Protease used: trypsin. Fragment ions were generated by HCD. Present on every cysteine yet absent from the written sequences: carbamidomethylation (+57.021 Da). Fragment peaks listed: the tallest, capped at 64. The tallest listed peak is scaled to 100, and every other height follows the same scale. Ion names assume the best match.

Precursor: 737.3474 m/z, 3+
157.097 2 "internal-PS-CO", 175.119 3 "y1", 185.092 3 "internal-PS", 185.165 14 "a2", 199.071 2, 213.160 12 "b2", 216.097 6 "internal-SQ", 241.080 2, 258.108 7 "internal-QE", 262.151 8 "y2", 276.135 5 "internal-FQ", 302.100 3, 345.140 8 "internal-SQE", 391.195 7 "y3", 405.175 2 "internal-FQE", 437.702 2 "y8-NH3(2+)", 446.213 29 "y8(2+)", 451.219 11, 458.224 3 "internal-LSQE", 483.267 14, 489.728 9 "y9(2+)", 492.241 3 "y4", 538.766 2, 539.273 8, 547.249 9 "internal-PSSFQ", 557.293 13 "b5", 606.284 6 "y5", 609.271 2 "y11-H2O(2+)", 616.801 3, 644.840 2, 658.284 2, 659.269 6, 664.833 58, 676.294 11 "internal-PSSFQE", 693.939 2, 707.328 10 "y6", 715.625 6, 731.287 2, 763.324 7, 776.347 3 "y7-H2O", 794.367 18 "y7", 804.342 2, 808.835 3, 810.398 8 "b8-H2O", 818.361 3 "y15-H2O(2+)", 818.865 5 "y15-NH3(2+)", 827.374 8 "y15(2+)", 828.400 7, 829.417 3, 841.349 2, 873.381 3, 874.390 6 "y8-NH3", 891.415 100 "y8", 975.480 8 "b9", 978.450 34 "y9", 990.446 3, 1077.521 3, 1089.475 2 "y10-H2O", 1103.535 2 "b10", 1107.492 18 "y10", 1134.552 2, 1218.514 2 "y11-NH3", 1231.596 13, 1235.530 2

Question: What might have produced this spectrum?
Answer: {"VLSQEPSSFQESPSTNTESR": "confident"}